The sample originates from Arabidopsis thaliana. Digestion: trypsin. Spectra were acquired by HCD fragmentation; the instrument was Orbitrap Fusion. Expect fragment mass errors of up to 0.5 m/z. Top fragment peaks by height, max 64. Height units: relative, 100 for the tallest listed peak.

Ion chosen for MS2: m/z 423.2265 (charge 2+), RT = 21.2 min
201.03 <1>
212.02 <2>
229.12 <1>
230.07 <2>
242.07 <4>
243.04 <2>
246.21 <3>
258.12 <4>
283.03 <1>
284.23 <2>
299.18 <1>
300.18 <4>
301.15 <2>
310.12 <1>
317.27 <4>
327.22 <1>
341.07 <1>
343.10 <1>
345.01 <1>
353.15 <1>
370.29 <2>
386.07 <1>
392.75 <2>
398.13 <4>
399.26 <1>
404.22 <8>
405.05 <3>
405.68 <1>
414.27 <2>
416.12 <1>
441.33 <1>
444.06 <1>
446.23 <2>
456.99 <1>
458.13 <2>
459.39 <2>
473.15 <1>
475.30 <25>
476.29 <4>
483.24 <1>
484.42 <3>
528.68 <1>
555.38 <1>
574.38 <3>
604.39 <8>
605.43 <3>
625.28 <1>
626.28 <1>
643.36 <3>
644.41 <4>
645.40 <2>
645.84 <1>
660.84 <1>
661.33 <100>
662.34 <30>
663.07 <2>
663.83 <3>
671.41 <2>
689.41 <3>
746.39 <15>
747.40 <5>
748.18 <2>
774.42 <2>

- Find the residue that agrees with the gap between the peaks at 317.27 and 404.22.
  The gap equals 86.95 and corresponds to serine (S), which has a residue mass of 87.03.

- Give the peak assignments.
  242.07,b3
246.21,y2
300.18,y3-NH3
317.27,y3
404.22,y4
475.30,y5
476.29,y5 13C
604.39,y6
605.43,y6 13C
644.41,y7-NH3
645.40,y7-NH3 13C
661.33,y7
662.34,y7 13C

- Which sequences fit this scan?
  AIGEASAAR
Conf.: 99%

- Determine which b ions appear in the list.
  b3.

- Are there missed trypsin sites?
  Zero missed sites.